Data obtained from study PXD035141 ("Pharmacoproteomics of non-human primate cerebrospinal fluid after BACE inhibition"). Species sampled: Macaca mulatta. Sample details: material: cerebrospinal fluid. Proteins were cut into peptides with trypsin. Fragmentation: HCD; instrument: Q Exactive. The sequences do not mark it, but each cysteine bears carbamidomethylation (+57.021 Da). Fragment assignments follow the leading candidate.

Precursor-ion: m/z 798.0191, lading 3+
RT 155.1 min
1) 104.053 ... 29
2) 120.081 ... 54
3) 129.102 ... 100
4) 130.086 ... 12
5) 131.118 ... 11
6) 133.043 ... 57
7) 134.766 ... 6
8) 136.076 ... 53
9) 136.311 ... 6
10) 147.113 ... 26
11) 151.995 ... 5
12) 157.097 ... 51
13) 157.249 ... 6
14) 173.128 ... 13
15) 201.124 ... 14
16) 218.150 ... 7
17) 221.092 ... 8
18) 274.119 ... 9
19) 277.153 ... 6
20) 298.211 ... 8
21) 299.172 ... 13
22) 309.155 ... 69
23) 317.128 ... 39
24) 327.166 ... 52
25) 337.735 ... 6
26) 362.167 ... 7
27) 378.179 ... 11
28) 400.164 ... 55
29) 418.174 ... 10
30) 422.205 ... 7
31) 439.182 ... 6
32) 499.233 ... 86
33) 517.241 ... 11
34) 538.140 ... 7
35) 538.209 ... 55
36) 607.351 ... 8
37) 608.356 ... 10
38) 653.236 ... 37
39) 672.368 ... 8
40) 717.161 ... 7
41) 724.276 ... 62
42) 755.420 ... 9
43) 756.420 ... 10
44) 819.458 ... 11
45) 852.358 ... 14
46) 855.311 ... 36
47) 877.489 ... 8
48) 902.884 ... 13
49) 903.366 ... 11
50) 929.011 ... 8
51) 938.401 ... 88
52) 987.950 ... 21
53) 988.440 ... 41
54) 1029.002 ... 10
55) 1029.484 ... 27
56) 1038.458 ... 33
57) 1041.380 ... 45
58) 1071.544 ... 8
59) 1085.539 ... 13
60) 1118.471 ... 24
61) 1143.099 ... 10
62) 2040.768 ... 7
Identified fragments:
  104.053 imm M
  129.102 a1
  130.086 y1-NH3
  133.043 imm C(cam)
  136.076 imm Y
  147.113 y1
  157.097 b1
  201.124 y2-NH3
  218.150 y2
  221.092 int(YG)
  317.128 b2
  378.179 y3
  400.164 b3-H2O
  418.174 b3
  499.233 b4-H2O
  517.241 b4
  538.209 y4
  653.236 y5
  724.276 y6
  852.358 y14++
  855.311 y7
  902.884 y15++
  938.401 y16++
  987.950 y17++
  1038.458 y18++
  1041.380 y9
  1118.471 y19++
Plausible peptides:
1. [Carbamyl]-LCTVATLRETYGEMADCCAK (0.90)
Modifications: carbamylation on the N-terminus | Calculated monoisotopic mass: 2391.0327 Da | Intensity explained: 67% | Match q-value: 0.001 | Stretches of unproven order: L7-Y11, G12-E13